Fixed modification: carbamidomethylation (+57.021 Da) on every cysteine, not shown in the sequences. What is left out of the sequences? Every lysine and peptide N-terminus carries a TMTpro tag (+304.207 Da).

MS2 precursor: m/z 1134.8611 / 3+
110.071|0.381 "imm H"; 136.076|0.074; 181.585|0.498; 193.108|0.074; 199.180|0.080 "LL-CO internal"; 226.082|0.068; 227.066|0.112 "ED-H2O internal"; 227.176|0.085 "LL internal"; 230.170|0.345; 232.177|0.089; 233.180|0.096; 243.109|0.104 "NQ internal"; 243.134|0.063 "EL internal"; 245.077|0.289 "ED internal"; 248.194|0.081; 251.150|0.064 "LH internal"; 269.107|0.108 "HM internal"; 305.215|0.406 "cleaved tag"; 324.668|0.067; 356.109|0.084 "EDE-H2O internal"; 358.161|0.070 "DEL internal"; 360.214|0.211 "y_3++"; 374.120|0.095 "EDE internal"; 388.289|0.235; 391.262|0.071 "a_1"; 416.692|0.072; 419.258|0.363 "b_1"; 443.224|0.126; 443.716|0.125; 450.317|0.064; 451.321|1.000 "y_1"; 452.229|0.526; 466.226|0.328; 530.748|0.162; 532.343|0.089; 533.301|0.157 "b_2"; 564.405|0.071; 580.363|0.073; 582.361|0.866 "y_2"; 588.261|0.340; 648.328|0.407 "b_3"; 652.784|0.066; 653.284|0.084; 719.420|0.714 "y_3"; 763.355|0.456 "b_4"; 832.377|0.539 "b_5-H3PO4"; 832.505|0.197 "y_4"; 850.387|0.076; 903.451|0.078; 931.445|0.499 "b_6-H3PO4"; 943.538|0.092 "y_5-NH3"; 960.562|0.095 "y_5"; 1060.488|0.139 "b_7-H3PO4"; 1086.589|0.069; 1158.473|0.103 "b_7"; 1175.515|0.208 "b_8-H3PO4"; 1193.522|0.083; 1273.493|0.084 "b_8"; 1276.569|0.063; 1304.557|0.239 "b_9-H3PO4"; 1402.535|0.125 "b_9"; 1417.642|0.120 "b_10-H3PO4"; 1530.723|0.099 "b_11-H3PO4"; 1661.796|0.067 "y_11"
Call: NNDDS(+79.97)VEDELLLNQNDDDQLHMK
Confidence: 99%
Mods: phosphorylation on S5 | Precursor error: +1.0 ppm | Taxon: Plasmodium falciparum

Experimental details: The sample was sourced from Plasmodium falciparum 3D7. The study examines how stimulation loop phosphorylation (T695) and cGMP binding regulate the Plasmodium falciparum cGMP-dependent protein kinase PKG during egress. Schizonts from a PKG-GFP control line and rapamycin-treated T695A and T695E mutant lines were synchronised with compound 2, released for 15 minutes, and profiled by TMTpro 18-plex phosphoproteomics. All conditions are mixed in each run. Experimental condition: strain: 3D7; material: schizonts; treatment: compound 2 for 2 h then washout for 15 min; extract: phosphopeptides (SMOAC TiO2 and Fe-NTA), high pH reversed-phase fraction; tmt mix: PKG-GFP control, pkg T695A and pkg T695E lines (rapamycin treated), 3 biological x 2 technical replicates; fraction: 4. Peptides were generated by digestion with trypsin. The peptide ions were fragmented by HCD; the mass spectrometer was Orbitrap Eclipse.